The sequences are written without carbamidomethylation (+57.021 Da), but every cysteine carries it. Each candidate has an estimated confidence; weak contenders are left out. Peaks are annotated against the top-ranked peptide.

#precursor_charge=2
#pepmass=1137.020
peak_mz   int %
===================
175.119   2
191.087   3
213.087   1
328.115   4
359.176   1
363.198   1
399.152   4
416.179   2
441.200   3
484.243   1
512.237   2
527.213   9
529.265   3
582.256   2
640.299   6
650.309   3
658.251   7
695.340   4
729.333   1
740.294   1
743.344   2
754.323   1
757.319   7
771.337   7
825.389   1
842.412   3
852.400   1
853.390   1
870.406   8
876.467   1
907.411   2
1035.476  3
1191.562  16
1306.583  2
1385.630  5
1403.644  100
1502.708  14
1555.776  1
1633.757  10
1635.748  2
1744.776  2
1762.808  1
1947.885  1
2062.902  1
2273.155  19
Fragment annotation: 1403.644: y13+ | 1191.562: y11+ | 1502.708: y14+ | 1633.757: y15+ | 527.213: PDDAQ internal | 870.406: b8+ | 771.337: b7+ | 658.251: PDDAQM internal | 640.299: b6+ | 1385.630: y13-H2O+ | 328.115: PDD internal | 399.152: PDDA internal | 1035.476: y9+ | 441.200: b4+ | 842.412: a8+ | 650.309: y6+ | 907.411: y8+ | 175.119: y1+ | 1306.583: y12+ | 512.237: b5+ | 743.344: y14-NH3++ | 416.179: QESA internal | 1744.776: y16-NH3+ | 363.198: y3+ | 484.243: a5+ | 852.400: b8-H2O+ | 213.087: PD internal | 1947.885: y18+ | 359.176: QMV internal | 2062.902: y19+
Putative IDs:
  LPDDAQMVPDGVQQESAETSR (confidence 0.99)
Chemical formula: C92H149N27O38S; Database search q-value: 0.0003; Protein match: DUF3710 domain-containing protein (SRIMR7_09885, A0ABY3YWY0); Taxon: Streptomyces rimosus; Observed mass: 2272.025 Da; Stretches of unproven order: L1-P2, G11-V12, Q14-E15, S16-E18, T19-S20

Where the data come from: Sample origin: Streptomyces rimosus subsp. rimosus. The sample: material: cells. The proteins had been digested by trypsin. Note that the instrument was Q Exactive HF. Note that fragments of known charge are reported as if singly charged.